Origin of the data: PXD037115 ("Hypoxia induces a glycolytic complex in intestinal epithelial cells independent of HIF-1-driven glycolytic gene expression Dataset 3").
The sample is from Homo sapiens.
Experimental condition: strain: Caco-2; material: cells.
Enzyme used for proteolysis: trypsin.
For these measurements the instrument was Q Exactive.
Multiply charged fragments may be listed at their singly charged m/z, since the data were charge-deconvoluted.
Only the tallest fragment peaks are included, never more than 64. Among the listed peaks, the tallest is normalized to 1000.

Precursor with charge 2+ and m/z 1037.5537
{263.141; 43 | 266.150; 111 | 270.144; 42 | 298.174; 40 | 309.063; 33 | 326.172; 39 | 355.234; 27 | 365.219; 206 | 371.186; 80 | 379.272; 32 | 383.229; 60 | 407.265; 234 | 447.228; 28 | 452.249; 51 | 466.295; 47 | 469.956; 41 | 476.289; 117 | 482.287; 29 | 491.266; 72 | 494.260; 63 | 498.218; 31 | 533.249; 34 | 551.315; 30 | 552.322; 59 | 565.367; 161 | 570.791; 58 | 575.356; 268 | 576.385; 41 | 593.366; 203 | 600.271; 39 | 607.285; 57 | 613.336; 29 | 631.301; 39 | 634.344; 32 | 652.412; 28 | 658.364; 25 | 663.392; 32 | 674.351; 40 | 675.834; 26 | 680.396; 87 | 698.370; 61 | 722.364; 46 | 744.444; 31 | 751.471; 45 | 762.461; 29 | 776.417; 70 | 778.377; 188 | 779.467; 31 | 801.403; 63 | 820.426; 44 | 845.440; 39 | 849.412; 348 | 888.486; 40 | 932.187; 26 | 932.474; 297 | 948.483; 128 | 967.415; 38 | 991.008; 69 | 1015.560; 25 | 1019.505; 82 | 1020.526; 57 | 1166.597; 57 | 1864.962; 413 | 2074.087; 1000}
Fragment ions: {"491.266": "y_4", "778.377": "y_7 +ATD", "849.412": "y_8 +A", "948.483": "y_9 +V", "1166.597": "y_11 +FA", "932.474": "y_18(2+)", "407.265": "b_4", "593.366": "b_6 +SV", "680.396": "b_7 +S", "779.467": "b_8 +V", "476.289": "b_5-H2O", "575.356": "b_6-H2O", "379.272": "a_4", "565.367": "a_6", "751.471": "a_8", "2074.087": "p", "383.229": "int. PVSV"}
Likeliest peptide: PLPVSVSVEFAVAATDC(+57.02)IAK (confidence 99%)
PTMs: carbamidomethylation on C17
Calculated mass: 2073.0816 Da
Observed mass: 2073.093 Da
Order not shown by the fragments: P1-L2, P3-V4, S5-V6, F10-A11, A14-D16, C17-K20